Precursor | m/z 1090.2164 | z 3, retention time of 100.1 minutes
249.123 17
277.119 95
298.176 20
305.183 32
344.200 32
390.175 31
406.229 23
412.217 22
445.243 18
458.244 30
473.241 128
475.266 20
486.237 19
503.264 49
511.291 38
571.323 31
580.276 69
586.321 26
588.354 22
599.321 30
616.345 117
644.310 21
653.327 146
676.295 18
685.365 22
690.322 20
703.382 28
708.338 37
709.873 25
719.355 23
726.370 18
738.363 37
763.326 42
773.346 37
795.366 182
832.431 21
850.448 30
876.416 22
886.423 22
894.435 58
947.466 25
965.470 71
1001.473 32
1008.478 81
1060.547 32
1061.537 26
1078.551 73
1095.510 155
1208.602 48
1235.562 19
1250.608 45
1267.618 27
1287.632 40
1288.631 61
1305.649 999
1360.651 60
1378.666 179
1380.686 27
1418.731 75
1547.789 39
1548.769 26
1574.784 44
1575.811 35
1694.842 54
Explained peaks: {"305.183": "y3 +TGK", "406.229": "y4 +T", "580.276": "y5 +C[+71.0371]", "708.338": "y6 +Q", "795.366": "y7 +S", "894.435": "y8 +V", "1008.478": "y9 +N", "1095.510": "y10 +S", "1208.602": "y11 +L", "1305.649": "y12 +P", "653.327": "y12++", "1418.731": "y13 +I", "709.873": "y13++", "1547.789": "y14 +E", "1694.842": "y15 +F", "390.175": "b4", "503.264": "b5 +L", "616.345": "b6 +L", "703.382": "b7 +S", "850.448": "b8 +F", "965.470": "b9 +D", "1078.551": "b10 +I", "1250.608": "b12 +GD", "1378.666": "b13 +Q", "1574.784": "b15 +PV", "690.322": "y6-H2O", "876.416": "y8-H2O", "1287.632": "y12-H2O", "1288.631": "y12-NH3", "486.237": "b5-NH3", "599.321": "b6-NH3", "685.365": "b7-H2O", "832.431": "b8-H2O", "947.466": "b9-H2O", "1060.547": "b10-H2O", "1061.537": "b10-NH3", "1360.651": "b13-H2O", "475.266": "a5", "588.354": "a6", "249.123": "FE-CO internal", "277.119": "FE internal", "298.176": "PLS internal", "344.200": "PVF internal", "412.217": "PLSN internal", "473.241": "PVFE internal", "511.291": "PLSNV internal", "586.321": "PVFEI internal"}
Assignment: FGGQLLSFDIGDQPVFEIPLSNVSQC[+71.0371]TTGK (confidence 90%)
Formula: C146H226N36O47S | Calculated monoisotopic mass: 3267.6122 Da | Precursor error: +4.6 ppm | Explained intensity: 88% | Bond coverage: 22 of 29 | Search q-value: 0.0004 | Source protein: FACT complex subunit SSRP1 (SSRP1, Q08945) | Protein positions: 114-143 | Measured neutral mass: 3267.627 Da | Order not shown by the fragments: F1-Q4, G11-D12, P14-V15, T28-K30

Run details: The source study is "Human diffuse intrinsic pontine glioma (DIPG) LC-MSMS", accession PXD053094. Biological source: Homo sapiens. The sample: material: anti-Flag immunoprecipitate from whole-cell lysate; extract: Flag affinity pull-down, SDS-PAGE gel bands. Enzyme: trypsin. Which instrument and fragmentation? Q Exactive HF and HCD.